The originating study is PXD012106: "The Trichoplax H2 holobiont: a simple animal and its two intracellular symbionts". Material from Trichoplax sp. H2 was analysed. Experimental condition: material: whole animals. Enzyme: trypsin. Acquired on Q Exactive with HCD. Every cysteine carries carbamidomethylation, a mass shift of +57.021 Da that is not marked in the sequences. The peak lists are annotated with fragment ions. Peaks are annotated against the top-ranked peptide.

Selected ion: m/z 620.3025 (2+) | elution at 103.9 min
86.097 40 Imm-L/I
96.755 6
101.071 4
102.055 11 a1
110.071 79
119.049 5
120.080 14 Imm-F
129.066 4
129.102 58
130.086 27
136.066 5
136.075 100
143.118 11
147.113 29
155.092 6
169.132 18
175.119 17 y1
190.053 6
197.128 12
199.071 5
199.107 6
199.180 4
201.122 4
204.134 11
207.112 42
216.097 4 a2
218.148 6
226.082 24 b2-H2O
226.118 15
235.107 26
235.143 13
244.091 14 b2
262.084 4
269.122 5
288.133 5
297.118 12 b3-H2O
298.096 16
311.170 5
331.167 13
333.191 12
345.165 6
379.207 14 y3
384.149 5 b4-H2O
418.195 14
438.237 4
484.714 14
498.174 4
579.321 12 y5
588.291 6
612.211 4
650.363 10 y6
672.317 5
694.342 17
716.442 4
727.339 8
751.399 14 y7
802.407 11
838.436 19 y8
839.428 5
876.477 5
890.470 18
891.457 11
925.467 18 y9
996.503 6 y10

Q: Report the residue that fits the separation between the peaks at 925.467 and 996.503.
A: The residue matching the gap of 71.036 is alanine (A), residue mass 71.037.

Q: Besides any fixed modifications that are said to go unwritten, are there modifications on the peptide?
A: Modifications to report: none.

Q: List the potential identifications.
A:
* ENASSTASLGFR: very high, 99%

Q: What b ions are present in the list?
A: b2.

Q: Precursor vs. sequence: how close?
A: We calculate m/z 620.3018, so the error is +1.1 ppm.

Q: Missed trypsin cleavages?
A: Missed cleavages: none.

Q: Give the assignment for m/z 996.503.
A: The peak at m/z 996.503 is assigned to y10, which represents the last 10 residues (ASSTASLGFR), charge 1+.